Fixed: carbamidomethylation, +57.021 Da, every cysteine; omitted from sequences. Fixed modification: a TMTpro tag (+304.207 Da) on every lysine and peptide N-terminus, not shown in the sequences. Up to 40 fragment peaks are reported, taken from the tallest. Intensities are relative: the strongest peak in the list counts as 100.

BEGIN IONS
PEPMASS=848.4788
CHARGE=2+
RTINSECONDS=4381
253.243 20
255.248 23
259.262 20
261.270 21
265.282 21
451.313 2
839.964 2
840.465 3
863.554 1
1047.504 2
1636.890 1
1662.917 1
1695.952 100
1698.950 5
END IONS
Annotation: 451.313 y1 | 863.554 y5 | 1047.504 b8 | 839.964 parent-NH3^2+ | 1695.952 parent | 840.465 parent-NH3^2+ M+1
Suggested sequence: NNGGGEVDVVK (good, 90%)
Share of listed intensity explained: 50%
Source protein: N-myc (and STAT) interactor (Nmi, G3IL73)
Organism: Cricetulus griseus

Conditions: The sample material stems from Cricetulus griseus. Conditions of this sample: run type: fraction series; strain: CHO-K1 GS; material: cells; extract: tryptic peptides, high pH reversed-phase fraction; fraction: fraction 2. Proteins were cut into peptides with trypsin. The peptides were measured on timsTOF Pro.